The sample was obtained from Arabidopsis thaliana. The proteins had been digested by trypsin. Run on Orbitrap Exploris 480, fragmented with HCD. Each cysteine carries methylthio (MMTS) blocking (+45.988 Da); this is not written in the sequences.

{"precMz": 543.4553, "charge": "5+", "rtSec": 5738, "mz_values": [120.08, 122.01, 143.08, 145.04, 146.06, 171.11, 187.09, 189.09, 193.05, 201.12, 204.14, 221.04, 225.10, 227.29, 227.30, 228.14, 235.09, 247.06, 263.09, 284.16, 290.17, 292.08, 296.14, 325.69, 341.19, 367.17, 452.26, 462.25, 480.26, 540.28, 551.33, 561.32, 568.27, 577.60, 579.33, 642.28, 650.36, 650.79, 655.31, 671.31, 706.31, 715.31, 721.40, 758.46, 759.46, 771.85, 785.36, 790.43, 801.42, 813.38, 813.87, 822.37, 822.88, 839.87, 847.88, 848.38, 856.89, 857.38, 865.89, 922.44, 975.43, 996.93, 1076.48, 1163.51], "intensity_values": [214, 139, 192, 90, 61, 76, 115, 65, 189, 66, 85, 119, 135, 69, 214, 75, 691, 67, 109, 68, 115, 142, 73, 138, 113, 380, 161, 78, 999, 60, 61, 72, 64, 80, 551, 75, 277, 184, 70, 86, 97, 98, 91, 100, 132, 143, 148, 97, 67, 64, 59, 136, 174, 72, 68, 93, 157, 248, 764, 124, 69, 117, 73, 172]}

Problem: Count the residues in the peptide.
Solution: The peptide has 25 residues.

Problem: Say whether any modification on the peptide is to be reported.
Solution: Yes. On the peptide: oxidation to kynurenine on W18.

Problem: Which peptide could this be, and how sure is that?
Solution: HSAALVAACISTIEHSTW[+3.9949]NESNHGK
Estimated confidence: 90%
Other possibilities: none in contention

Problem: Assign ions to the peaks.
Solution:
int(AA): 143.08
int(VA): 171.11
int(ST): 189.09
int(AC-28): 193.05
int(IS): 201.12
y2: 204.14
int(AC): 221.04
b2: 225.10
int(CI-28): 235.09
int(CI): 263.09
b6^2: 290.17
int(AAC): 292.08
b3: 296.14
b7^2: 325.69
y3: 341.19
b4: 367.17
a5: 452.26
b5-18: 462.25
b5: 480.26
a6: 551.33
b6-18: 561.32
y15^3: 577.60
b6: 579.33
b7: 650.36
y11^2: 650.79
y6: 671.31
y12-18^2: 706.31
y12^2: 715.31
b8: 721.40
y13^2: 771.85
y7: 785.36
y14-18^2: 813.38
y14-17^2: 813.87
y14^2: 822.37
y14^2 13C: 822.88
y15-18^2: 856.89
y15-17^2: 857.38
y15^2: 865.89
y16^2: 922.44
y8: 975.43
y17^2: 996.93
y9: 1076.48
y10: 1163.51

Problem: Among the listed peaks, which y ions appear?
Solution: y2, y3, y6, y7, y8, y9, y10, y11, y12, y13, y14, y15, y16 and y17.